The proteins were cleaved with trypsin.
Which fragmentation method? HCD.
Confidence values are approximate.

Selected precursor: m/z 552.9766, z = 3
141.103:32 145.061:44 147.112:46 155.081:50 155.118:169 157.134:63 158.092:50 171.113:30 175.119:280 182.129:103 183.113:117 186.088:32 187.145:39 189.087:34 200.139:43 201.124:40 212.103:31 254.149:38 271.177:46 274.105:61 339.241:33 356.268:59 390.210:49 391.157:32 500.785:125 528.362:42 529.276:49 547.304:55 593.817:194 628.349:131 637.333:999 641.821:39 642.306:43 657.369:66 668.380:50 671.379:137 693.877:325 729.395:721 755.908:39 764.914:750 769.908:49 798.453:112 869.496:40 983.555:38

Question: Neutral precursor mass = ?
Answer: 1655.908 Da, i.e. (m/z − 1.00728) × 3.

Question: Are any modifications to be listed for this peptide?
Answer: No, there is none to report.

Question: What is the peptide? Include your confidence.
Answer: KAAISGENAGLVRASGR [0.99]

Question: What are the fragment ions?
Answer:
175.119	y(1)+
390.210	y(4)+
500.785	y(10)++
593.817	y(12)++
637.333	y(13)++
693.877	y(14)++
729.395	y(15)++
764.914	y(16)++
200.139	b(2)+
271.177	b(3)+
158.092	y(1)-NH3+
628.349	y(6)-NH3+
798.453	y(8)-NH3+
869.496	y(9)-NH3+
755.908	y(16)-H2O++
182.129	b(2)-H2O+
183.113	b(2)-NH3+
254.149	b(3)-NH3+
547.304	precursor-NH3+++
145.061	int(SG)
171.113	int(GL)
186.088	int(NA)
201.124	int(IS)
274.105	int(SGE)

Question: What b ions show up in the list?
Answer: b2 and b3.

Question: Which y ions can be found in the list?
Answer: y1, y4, y10, y12, y13, y14, y15 and y16.

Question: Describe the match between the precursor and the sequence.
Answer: Theoretical m/z 552.9762; mass error +0.8 ppm.